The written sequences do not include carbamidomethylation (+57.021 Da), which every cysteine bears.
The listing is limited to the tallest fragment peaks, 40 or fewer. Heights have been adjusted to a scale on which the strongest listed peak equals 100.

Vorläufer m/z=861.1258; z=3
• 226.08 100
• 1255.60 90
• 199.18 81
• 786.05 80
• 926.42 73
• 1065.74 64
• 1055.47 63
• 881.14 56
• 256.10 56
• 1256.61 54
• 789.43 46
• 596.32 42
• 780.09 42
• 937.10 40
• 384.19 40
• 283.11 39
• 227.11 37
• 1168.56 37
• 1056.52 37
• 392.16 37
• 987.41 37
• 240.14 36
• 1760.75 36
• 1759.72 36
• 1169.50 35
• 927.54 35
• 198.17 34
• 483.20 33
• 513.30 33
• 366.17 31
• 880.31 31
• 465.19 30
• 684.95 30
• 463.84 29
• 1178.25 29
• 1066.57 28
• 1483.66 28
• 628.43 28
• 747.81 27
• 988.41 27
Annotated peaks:
- 199.18: a2+
- 256.10: y2+
- 463.84: y8++
- 513.30: y5+
- 628.43: y11++
- 684.95: y12++
- 747.81: y20-NH3+++ or y20-H2O+++
- 786.05: y21+++
- 789.43: y7+
- 880.31: y15++
- 926.42: y8+
- 927.54: y8+ isotope
- 937.10: y16++
- 1055.47: y9+
- 1056.52: y9+ isotope
- 1065.74: y19++
- 1168.56: y10+
- 1178.25: y21++
- 1255.60: y11+
- 1256.61: y11+ isotope
- 1483.66: y13+
- 1759.72: y15+
- 1760.75: y15+ isotope
Peptide call: LLPQGTVIFEDISIEHFEGTVTK[Label:13C(6)15N(2)] - 99%
Theoretical neutral mass: 2580.3567 Da | Intensity explained: 61% | Protein match: Cold shock domain-containing protein E1 (CSDE1, O75534) | Residues the ladder does not order: P3-Q4, G5-V7, F9-E10, F17-E18, G19-V21, T22-K23

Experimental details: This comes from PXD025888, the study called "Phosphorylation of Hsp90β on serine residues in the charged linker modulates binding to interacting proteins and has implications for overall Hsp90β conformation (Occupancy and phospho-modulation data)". The sample comes from Homo sapiens. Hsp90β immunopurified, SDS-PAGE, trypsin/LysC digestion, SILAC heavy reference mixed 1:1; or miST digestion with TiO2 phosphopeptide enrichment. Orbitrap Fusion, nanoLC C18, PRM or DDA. Mass spectrometer used: Orbitrap Fusion. MS2 resolution: low (0.5 m/z tolerance).